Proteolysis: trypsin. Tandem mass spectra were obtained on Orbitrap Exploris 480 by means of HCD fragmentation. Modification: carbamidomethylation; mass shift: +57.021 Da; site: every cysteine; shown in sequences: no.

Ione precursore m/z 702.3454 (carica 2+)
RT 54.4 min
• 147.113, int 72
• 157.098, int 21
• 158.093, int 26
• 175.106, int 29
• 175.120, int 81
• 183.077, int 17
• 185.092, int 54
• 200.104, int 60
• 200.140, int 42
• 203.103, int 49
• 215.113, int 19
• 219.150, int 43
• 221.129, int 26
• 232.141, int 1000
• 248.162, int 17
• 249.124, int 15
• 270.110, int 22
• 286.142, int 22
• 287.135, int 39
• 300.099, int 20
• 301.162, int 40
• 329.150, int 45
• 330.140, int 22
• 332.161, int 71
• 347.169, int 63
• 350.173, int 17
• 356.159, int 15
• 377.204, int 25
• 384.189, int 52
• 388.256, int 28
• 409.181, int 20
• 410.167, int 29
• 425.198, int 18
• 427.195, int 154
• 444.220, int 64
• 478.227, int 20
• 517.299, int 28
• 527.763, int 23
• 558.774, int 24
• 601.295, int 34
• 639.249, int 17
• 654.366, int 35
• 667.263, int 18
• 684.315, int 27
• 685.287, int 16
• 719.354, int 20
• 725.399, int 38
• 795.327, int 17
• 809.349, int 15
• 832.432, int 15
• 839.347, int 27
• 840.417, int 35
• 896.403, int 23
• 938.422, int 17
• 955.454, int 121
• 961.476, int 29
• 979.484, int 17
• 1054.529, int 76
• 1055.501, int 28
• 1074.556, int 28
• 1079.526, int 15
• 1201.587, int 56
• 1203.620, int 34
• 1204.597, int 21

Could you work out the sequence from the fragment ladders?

The precursor ion at m/z 702.3454 carries charge 2+, so its neutral mass is 1402.676 Da.

Reading the y ions from the C-terminus, with water plus a proton (19.018) as the start:
y1 147.113: +128.095 = K
y ion 388.256: +241.143 = possibly L/I + Q (order not shown)
y ion 517.299: +129.043 = E
y ion 654.366: +137.067 = H
y ion 725.399: +71.033 = A
y ion 840.417: +115.018 = D
y ion 955.454: +115.037 = D
y ion 1054.529: +99.075 = V
y ion 1201.587: +147.058 = F
Remaining mass between the last y ion and MH+: 202.10 = possibly A + M, or T + T (order not shown)

b series, reading in from the N-terminus, initial value a proton (1.007):
b2 203.103: +202.096 = possibly A + M, or T + T (order not shown)
b3 350.173: +147.070 = F

That gives [202.096]FVDDAHE[241.143]K; these steps do not settle the rest.

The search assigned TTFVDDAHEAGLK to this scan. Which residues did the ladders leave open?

- TT: calculated 202.095, observed 202.096
- AGL: calculated 241.143, observed 241.143
The whole peptide comes to 1402.673 Da, against 1402.676 measured.

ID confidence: firm, 99%
Assignments: 955.45 = y9 | 1054.53 = y10 | 147.11 = y1 | 332.16 = b3-H2O | 1201.59 = y11 | 185.09 = b2-H2O | 203.10 = b2 | 725.40 = y7 | 654.37 = y6 | 840.42 = y8 | 601.30 = y11++ | 175.11 = a2 | 388.26 = y4 | 517.30 = y5 | 527.76 = y10++ | 409.18 = internal AHEA | 478.23 = y9++ | 350.17 = b3 | 938.42 = y9-NH3